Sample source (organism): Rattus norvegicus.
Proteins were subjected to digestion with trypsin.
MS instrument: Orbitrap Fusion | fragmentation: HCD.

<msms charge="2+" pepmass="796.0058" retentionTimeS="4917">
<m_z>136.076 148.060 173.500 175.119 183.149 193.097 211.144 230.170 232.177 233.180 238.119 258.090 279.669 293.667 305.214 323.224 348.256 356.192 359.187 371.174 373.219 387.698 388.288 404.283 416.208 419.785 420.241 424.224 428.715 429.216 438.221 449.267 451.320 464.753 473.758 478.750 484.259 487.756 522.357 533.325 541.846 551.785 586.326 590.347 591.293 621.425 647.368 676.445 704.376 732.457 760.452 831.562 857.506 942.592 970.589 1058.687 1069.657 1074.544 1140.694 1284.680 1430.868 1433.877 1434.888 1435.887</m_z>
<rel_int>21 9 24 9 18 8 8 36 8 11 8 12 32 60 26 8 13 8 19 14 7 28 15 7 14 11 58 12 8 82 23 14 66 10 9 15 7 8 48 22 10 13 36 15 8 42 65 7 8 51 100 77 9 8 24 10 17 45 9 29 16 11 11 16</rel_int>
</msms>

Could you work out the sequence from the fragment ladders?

The precursor sits at m/z 796.0058 with charge 2+, so the neutral mass is 1589.997 Da.

Start at 19.018 (water plus a proton) and follow the y series from the C-terminus:
y1 451.320: +432.302 = K(+304.21)
y2 522.357: +71.037 = A
y3 621.425: +99.068 = V
y5 831.562: +210.137 = possibly L/I + P
y? 1058.687: +227.125 = possibly A + R, or L/I + N, or Q + V
Between the last y ion and the whole peptide (MH+): 532.32 = possibly D + L/I, or E + V, or M + P, after taking off the terminal +304.21

b series read N-terminus first; origin at a proton (1.007):
b1 420.241: +419.234 = D with the terminal +304.21
b2 533.325: +113.084 = L/I
b3 590.347: +57.022 = G
b4 647.368: +57.021 = G
b5 760.452: +113.084 = L/I
b6 857.506: +97.054 = P
b7 970.589: +113.083 = L/I
b8 1069.657: +99.068 = V
b9 1140.694: +71.037 = A
Between the last b ion and the whole peptide (MH+ - H2O): 432.30 = K(+304.21)

matched_peptide = [TMTpro]-DLGGLPIVAK[TMTpro]; calculated_mass = 1590.000 Da. The mass differences alone cannot distinguish L from I.

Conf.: 0.99
Ion assignments:
  305.214 whole tag
  420.241 b1
  451.320 y1
  522.357 y2
  533.325 b2
  590.347 b3
  621.425 y3
  647.368 b4
  732.457 a5
  760.452 b5
  831.562 y5
  857.506 b6
  942.592 a7
  970.589 b7
  1058.687 y8
  1069.657 b8
  1140.694 b9
Likely also present: [TMTpro]-GSHMGTVQPIPC[Carbamidomethyl]LLSMPTR (3+), giving y1 175.119, y3 373.219, b2 449.267, b3 586.326, y5 591.293, y6 704.376, y9 1074.544, y11 1284.680